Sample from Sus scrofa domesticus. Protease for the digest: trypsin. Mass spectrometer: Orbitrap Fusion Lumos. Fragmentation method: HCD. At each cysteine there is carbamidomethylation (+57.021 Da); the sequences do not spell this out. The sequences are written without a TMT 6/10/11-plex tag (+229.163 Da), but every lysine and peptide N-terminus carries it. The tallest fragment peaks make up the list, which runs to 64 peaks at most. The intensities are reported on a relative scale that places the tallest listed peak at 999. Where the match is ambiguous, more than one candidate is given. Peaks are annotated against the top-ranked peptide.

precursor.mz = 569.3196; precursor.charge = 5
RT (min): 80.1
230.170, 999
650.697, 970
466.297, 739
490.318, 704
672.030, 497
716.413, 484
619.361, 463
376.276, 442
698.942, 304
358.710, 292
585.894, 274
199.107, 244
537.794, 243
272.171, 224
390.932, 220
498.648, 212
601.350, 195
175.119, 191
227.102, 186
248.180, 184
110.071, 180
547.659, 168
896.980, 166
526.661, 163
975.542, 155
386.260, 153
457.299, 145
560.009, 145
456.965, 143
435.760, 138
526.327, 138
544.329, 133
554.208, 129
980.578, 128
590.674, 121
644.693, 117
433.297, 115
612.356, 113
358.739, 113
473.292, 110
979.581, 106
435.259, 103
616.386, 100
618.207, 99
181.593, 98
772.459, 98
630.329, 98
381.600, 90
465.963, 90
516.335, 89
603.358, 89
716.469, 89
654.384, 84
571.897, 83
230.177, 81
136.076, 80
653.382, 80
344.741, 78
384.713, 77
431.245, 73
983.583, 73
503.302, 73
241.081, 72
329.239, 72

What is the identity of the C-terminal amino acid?
The residue is lysine (K).

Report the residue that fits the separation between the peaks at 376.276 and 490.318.
Difference 114.042, in line with asparagine (N) (residue mass 114.043).

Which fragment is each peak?
y1 = 376.276, y2 = 490.318, y3 = 619.361, y4 = 716.413, y4^2+ = 358.710, b2 = 716.469, b2^2+ = 358.739, b4^2+ = 585.894, b4^3+ = 390.932, b6^2+ = 698.942, b6^3+ = 466.297, b7^3+ = 498.648, b8^3+ = 547.659, b9^3+ = 590.674, b11^3+ = 672.030, y2-NH3 = 473.292, y3-H2O = 601.350, int(EP-CO) = 199.107, int(EP) = 227.102, int(PM(ox)EED) = 618.207, cleaved tag = 230.170

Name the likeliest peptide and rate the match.
KEPKPEPM(ox)EEDLPENK - 99%

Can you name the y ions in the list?
y1, y2, y3 and y4.

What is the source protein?
Stress-induced-phosphoprotein 1 (STIP1, A0A0B8RZ32), residues 207 to 222.

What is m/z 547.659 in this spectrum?
Identity of m/z 547.659: b8^3+ - the first 8 residues (KEPKPEPM), charge 3+.

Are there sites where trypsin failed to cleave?
Missed cleavages: 1; C-terminal to K1.